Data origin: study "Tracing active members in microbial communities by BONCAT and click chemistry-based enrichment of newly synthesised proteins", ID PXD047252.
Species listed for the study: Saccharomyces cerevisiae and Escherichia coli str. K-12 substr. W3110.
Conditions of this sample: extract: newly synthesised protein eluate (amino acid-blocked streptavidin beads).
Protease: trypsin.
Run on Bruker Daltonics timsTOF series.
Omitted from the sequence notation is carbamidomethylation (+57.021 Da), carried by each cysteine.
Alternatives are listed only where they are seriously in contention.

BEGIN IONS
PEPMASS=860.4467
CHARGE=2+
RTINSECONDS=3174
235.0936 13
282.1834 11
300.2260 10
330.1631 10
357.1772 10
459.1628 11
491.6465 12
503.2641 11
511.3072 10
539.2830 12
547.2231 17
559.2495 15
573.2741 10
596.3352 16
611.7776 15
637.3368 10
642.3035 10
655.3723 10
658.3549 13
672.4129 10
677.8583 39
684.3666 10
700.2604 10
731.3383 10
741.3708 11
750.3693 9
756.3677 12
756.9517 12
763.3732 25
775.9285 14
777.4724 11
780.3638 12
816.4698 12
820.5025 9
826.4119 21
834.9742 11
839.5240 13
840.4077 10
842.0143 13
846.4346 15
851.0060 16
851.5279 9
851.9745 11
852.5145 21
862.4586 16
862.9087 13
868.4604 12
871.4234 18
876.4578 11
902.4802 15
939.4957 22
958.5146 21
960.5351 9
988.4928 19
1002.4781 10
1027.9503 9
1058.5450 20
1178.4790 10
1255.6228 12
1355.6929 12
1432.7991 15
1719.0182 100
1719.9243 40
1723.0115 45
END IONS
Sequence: AMLQDIATLTGGTVISE 0.90
Chemical formula: C73H126N18O27S | Error: +1.6 ppm | Bonds covered: 5 of 16 | Taxon: Escherichia coli | Peptide ends: one end was not made by the enzyme
What each peak is:
* 763.3732 = y_8
* 939.4957 = b_9-H2O
* 826.4119 = b_8-H2O
* 1058.5450 = b_10
* 559.2495 = b_5
* 235.0936 = y_2
* 1255.6228 = b_13-H2O
* 876.4578 = y_9
* 330.1631 = y_3-H2O